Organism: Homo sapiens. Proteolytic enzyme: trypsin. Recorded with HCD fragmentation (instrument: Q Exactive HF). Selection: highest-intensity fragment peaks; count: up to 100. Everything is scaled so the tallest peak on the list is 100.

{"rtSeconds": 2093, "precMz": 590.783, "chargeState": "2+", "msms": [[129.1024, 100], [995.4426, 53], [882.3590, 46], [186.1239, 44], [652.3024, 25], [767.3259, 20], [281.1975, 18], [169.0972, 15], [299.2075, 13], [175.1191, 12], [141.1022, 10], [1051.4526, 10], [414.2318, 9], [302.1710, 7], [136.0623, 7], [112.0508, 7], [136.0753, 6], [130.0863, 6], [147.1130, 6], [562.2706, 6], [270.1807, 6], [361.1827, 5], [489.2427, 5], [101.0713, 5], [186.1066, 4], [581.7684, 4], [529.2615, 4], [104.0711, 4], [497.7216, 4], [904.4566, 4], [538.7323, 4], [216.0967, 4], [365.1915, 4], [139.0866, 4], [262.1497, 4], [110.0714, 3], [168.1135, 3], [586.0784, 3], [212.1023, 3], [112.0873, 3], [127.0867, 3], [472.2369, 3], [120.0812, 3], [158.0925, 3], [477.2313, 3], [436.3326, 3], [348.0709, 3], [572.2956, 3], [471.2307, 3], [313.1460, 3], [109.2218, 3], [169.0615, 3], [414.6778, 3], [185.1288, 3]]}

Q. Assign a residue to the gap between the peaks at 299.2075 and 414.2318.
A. The residue mass of aspartate (D) is 115.0269, which matches the gap of 115.0243.

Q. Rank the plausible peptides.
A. {"GKLDDYQE(cam)R": "probable"}

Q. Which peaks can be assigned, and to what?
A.
y1	175.1191
y2	361.1827
y3	489.2427
y4	652.3024
y5	767.3259
y6	882.3590
y7	995.4426
y8²⁺	562.2706
b2	186.1239
b3	299.2075
b4	414.2318
b5	529.2615
y1-NH3	158.0925
y3-H2O	471.2307
b2-H2O	168.1135
b2-NH3	169.0972
b3-H2O	281.1975
int KLDD	472.2369
immonium Q	101.0713
immonium R-NH3	112.0873
immonium Y	136.0753

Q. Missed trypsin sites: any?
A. missed=1; after K2.